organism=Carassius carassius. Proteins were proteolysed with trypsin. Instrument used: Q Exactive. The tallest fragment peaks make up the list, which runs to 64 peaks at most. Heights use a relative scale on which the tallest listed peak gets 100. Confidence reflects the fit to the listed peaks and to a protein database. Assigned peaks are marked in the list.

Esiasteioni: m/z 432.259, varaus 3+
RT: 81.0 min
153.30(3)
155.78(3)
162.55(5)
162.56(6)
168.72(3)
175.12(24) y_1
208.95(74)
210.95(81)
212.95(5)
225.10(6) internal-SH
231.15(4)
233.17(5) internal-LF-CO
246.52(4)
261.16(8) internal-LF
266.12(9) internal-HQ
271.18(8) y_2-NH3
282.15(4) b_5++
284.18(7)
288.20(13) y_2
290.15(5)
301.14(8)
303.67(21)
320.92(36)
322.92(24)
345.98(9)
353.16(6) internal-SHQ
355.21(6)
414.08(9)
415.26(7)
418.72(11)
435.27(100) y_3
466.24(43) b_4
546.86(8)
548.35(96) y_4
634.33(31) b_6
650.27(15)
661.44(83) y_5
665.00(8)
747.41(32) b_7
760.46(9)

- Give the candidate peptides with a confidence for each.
  LSHQPALLFLR 99%